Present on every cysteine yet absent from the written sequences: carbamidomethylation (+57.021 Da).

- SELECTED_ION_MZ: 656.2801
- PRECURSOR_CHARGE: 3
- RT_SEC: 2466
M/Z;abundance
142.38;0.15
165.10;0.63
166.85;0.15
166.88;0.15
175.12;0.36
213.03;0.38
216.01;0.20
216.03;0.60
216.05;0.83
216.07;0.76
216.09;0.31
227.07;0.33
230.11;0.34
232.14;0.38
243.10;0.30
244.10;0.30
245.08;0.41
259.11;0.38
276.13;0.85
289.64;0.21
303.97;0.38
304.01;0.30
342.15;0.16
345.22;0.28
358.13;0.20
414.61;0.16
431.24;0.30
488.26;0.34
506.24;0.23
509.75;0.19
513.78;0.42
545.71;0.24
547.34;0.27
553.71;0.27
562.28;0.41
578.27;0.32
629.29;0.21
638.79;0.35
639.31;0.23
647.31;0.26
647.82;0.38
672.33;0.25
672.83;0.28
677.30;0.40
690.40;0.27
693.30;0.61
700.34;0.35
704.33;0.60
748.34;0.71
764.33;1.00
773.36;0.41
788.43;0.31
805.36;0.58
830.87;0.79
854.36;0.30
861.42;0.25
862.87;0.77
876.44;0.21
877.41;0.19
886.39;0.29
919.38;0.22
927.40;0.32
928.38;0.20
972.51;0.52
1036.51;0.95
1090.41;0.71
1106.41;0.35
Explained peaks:
y(1): 175.12
y(3): 431.24
y(4): 578.27
y(4)²⁺: 289.64
y(5): 693.30
y(6): 764.33
y(7): 877.41
y(11)²⁺: 704.33
y(13)²⁺: 805.36
y(14)²⁺: 862.87
y(15)²⁺: 927.40
b(2): 243.10
b(3): 358.13
b(9): 1090.41
b(9)²⁺: 545.71
y(6)-CH4SO: 700.34
y(11)-CH4SO²⁺: 672.33
y(13)-CH4SO²⁺: 773.36
y(14)-CH4SO²⁺: 830.87
y(14)-NH3²⁺: 854.36
ID: (+42.01)-AEDSDMRNELADM(+15.99)QQR
Est. probability: 65%
Also possible: (+42.01)-AEDSDM(+15.99)RNELADMQQR (30%)
Observed mass: 1965.818 Da

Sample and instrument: organism=Danio rerio. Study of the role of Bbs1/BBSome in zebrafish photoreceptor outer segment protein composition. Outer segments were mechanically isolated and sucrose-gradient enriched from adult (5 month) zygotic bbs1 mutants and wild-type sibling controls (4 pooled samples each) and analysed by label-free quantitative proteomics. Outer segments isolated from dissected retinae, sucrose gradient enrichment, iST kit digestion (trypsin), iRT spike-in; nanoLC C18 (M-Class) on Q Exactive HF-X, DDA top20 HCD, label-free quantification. Sample details: material: photoreceptor outer segments (retina); genotype: bbs1 knockout; time: adult, 5 months; extract: sucrose gradient enriched outer segments. Digested with trypsin. Method used for fragmentation: HCD.